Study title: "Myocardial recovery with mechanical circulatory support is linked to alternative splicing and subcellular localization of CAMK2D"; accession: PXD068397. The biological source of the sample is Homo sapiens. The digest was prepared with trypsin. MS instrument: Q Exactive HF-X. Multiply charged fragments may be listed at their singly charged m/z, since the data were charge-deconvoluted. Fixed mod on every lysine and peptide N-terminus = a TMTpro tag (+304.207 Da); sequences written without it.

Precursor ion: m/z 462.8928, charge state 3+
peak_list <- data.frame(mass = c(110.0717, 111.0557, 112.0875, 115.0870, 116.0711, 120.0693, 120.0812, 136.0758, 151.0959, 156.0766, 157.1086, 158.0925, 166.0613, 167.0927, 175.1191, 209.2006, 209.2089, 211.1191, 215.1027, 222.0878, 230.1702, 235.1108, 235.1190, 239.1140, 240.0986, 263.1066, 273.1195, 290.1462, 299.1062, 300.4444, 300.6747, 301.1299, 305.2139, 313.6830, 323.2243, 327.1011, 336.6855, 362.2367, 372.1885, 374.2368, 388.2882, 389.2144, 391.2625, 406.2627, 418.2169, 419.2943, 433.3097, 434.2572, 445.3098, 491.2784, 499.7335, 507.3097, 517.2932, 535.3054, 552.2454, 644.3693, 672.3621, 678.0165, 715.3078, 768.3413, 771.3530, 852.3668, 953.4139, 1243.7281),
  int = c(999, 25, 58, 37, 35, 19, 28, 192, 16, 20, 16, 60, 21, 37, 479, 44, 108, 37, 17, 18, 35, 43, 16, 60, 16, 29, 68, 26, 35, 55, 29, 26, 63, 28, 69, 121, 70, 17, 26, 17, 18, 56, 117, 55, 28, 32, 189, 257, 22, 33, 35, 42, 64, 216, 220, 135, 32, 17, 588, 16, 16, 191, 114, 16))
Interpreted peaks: 175.1191: y1 +R, 290.1462: y2 +D, 389.2144: y3 +V, 552.2454: y4 +M[Dioxidation], 715.3078: y5 +Y, 852.3668: y6 +H, 953.4139: y7 +T, 434.2572: b1 +E, 535.3054: b2 +T, 672.3621: b3 +H, 336.6855: b3 2+, 418.2169: b4 2+ +Y, 499.7335: b5 2+ +M[Dioxidation], 157.1086: y1-H2O, 158.0925: y1-NH3, 273.1195: y2-NH3, 372.1885: y3-NH3, 517.2932: b2-H2O, 406.2627: a1, 507.3097: a2, 644.3693: a3, 211.1191: TH-CO internal, 215.1027: VD internal, 235.1108: M[Dioxidation]V-CO internal, 239.1140: TH internal, 263.1066: M[Dioxidation]V internal, 299.1062: YM[Dioxidation]-CO internal, 301.1299: HY internal, 327.1011: YM[Dioxidation] internal, 110.0717: imm H, 112.0875: imm R-NH3, 136.0758: imm Y, 305.2139: whole tag
Proposed sequence: ETHYM[Dioxidation]VDR, highly likely
Mods: dioxidation on M5
Monoisotopic mass: 1385.6570 Da
Error: -0.3 ppm
Explained intensity: 79%
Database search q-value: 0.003
Organism: Homo sapiens
Measured neutral mass: 1385.657 Da
Residues the ladder does not order: none